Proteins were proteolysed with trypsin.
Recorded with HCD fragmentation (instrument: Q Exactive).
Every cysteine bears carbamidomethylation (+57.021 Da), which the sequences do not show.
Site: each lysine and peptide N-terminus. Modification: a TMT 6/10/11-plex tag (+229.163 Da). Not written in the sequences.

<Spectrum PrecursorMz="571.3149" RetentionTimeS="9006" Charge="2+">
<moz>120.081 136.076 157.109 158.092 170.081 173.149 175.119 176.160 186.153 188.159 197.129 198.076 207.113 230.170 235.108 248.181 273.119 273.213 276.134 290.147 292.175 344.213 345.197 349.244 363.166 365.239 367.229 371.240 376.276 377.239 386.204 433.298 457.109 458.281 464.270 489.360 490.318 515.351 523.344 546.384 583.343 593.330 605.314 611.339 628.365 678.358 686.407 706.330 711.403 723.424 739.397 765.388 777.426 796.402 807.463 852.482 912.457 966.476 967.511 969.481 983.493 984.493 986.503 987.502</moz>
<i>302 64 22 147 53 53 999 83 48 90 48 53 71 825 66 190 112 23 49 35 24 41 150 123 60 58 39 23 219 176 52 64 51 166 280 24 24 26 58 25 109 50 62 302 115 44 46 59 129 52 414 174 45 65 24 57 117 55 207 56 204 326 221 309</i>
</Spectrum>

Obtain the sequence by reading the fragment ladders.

The precursor sits at m/z 571.3149 with charge 2+, so the neutral mass is 1140.615 Da.

y ions in order from the C-terminus, measured from water plus a proton (19.018):
y1 175.119: +156.101 = R
y2 290.147: +115.028 = D
y? 678.358: +388.211 = an open gap
y? 765.388: +87.030 = S
The last y ion falls 376.23 short of MH+, which corresponds to F with the terminal +229.16

Beginning at a proton (1.007), read the b ions from the N-terminus:
b1 377.239: +376.232 = F with the terminal +229.16
b2 464.270: +87.031 = S
b3 611.339: +147.069 = F
b4 739.397: +128.058 = Q
b5 852.482: +113.085 = L/I
b6 967.511: +115.029 = D
MH+ less water exceeds the last b ion by 156.10, corresponding to R

The peptide in the match is FSFQIDR, at 1140.613 Da by calculation. The steps do not tell L from I, so the letters chosen there are not shown by the ladders.

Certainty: 99%
Peak labels:
120.081  imm(F)
157.109  y1-H2O
158.092  y1-NH3
175.119  y1
207.113  internal SF-CO
230.170  cleaved tag
235.108  internal SF
273.119  y2-NH3
276.134  internal FQ
290.147  y2
349.244  a1
363.166  internal SFQ
377.239  b1
386.204  y3-NH3
464.270  b2
583.343  a3
593.330  b3-H2O
611.339  b3
678.358  y5
711.403  a4
739.397  b4
765.388  y6
852.482  b5
967.511  b6